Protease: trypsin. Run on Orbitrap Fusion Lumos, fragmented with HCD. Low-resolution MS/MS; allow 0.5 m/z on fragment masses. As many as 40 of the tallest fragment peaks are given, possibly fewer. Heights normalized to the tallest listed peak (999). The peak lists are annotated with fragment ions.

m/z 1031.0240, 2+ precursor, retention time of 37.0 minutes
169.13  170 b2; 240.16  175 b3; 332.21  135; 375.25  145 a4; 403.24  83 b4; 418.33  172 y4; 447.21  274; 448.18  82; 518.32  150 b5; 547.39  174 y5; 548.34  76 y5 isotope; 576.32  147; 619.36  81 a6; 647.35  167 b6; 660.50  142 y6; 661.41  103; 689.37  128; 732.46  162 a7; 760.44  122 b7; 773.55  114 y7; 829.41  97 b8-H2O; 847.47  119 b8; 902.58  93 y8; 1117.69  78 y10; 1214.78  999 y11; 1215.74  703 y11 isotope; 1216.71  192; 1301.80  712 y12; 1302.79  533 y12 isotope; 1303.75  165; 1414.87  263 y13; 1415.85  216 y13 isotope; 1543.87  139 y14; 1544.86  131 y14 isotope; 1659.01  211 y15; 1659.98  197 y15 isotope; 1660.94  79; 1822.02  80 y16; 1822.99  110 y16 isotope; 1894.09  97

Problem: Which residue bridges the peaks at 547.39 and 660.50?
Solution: The residue matching the gap of 113.11 is leucine or isoleucine (L/I), residue mass 113.08.

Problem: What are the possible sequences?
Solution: APAYDELSPSQELLETGIK (99%)

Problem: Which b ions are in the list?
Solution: b2, b3, b4, b5, b6, b7 and b8.

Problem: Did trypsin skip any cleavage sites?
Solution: Missed sites: 0.